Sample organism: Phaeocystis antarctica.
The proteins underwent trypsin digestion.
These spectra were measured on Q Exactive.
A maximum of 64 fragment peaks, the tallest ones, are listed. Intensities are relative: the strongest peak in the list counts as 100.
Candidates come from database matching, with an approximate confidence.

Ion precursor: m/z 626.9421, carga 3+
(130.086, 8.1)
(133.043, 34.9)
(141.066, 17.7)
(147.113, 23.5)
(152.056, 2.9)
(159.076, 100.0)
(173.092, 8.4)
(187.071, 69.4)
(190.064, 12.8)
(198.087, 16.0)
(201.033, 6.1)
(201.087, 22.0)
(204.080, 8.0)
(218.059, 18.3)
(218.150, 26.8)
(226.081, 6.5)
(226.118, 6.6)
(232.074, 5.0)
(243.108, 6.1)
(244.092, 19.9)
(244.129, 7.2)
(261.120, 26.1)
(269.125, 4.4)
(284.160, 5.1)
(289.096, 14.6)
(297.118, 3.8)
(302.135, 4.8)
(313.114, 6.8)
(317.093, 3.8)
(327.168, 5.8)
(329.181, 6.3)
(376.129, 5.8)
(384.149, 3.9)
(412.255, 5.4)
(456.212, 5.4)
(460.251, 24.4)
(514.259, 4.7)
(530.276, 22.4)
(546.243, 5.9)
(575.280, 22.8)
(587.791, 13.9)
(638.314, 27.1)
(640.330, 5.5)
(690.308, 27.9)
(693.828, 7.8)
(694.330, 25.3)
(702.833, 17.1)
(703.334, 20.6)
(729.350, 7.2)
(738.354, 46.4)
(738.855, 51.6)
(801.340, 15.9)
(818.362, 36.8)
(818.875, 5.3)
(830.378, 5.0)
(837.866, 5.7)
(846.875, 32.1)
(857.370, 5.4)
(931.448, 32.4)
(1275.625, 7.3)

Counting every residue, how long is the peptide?
Length: 17 residues.

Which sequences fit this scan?
#1 DAGC(+57.02)AETDKLQDDNQAK: almost certain

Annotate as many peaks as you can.
y1 (147.113); y2 (218.150); y4 (460.251); y5 (575.280); y6 (690.308); y7 (818.362); y8 (931.448); y9++ (530.276); y10++ (587.791); y11 (1275.625); y11++ (638.314); y12++ (702.833); y13++ (738.354); y15++ (846.875); b2 (187.071); b3 (244.092); y1-NH3 (130.086); y3-NH3 (329.181); y7-NH3 (801.340); y12-H2O++ (693.828); y12-NH3++ (694.330); y13-H2O++ (729.350); y15-H2O++ (837.866); b3-H2O (226.081); a2 (159.076); AE-CO internal (173.092); GC(+57.02)-CO internal (190.064); AE internal (201.087); C(+57.02)A-CO internal (204.080); GC(+57.02) internal (218.059); C(+57.02)A internal (232.074); NQ internal (243.108); DK internal (244.129); AGC(+57.02) internal (289.096); AET internal (302.135); immonium C(cam) (133.043); y12++ 13C (703.334); y13++ 13C (738.855)

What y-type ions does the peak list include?
y1, y2, y4, y5, y6, y7, y8, y9, y10, y11, y12, y13 and y15.